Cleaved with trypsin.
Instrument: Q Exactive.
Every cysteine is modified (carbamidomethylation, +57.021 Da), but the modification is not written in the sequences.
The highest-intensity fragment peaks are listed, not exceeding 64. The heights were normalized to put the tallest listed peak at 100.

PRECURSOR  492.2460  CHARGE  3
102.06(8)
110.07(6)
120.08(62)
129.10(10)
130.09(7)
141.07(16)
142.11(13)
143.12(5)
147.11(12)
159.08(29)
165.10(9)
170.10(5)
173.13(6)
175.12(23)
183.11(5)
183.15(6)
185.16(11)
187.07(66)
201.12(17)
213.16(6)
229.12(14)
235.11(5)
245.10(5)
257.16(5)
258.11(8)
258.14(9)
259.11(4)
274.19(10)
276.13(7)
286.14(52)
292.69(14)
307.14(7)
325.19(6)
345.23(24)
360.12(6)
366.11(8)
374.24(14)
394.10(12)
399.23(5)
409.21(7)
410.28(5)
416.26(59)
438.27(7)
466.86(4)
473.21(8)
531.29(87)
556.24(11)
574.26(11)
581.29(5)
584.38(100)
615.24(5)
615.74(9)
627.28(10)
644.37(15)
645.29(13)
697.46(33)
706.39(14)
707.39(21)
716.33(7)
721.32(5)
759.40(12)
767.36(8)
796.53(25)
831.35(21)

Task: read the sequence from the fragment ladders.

Precursor m/z 492.2460, charge 3+, neutral mass 1473.716 Da.

y-ion series, C-terminus onward, starting at 19.018 (water plus a proton):
y1 175.12: +156.10 = R
y2 274.19: +99.07 = V
y3 345.23: +71.04 = A
y4 416.26: +71.03 = A
y5 531.29: +115.03 = D
y6 644.37: +113.08 = L/I
y7 759.40: +115.03 = D
Gap between the last y ion and the whole peptide (MH+): 715.32 = a stretch that the mass alone does not identify

From a start of one proton (1.007), the b ions read from the N-terminal end:
b2 245.10: +244.09 = a gap that could be M(+15.99) + P
b3 360.12: +115.02 = D
b4 473.21: +113.09 = L/I
b5 574.26: +101.05 = T
b6 645.29: +71.03 = A
b7 716.33: +71.04 = A
b8 831.35: +115.02 = D

Together the steps give [244.09]DLTAADLDAAVR, with each open stretch written as its mass. Any L could be I.

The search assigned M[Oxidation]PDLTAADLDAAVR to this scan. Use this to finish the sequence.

244.09 Da is M[Oxidation]P, whose residues add up to 244.088.
Total: 1473.713 Da calculated, 1473.716 Da from the precursor.

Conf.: 99%
Peak identities: y(1)+ = 175.12; b(2)+ = 245.10; y(2)-NH3+ = 257.16; int. AAD = 258.11; y(2)+ = 274.19; y(3)+ = 345.23; b(3)+ = 360.12; y(4)+ = 416.26; b(4)+ = 473.21; y(5)+ = 531.29; b(5)-H2O+ = 556.24; b(5)+ = 574.26; b(6)-CH4SO+ = 581.29; b(6)-H2O+ = 627.28; y(6)+ = 644.37; b(6)+ = 645.29; b(7)+ = 716.33; y(7)+ = 759.40; b(8)-CH4SO+ = 767.36; b(8)+ = 831.35